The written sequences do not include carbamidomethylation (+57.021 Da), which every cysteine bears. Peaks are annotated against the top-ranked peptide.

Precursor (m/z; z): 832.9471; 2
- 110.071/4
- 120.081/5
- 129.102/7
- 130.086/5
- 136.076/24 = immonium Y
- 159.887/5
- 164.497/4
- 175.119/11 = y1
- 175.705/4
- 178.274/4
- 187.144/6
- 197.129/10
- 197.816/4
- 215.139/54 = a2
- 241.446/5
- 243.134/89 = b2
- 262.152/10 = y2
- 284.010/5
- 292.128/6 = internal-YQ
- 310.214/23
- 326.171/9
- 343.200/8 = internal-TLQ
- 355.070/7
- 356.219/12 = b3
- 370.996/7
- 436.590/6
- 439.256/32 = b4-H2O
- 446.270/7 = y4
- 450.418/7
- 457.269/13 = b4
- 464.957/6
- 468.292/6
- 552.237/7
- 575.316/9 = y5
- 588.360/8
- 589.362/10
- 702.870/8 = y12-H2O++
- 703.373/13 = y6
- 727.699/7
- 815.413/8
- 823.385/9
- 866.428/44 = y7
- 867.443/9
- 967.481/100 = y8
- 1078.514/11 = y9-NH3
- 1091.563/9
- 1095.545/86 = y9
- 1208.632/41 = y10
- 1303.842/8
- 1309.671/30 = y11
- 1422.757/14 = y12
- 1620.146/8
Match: IELTLQTYQEALSR 0.99
PTMs: none; Precursor error: +0.9 ppm; Intensity explained: 74%; Backbone bonds with an ion: 11 of 13; Protein's organism: Homo sapiens

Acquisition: organism=Homo sapiens. These are HCD spectra.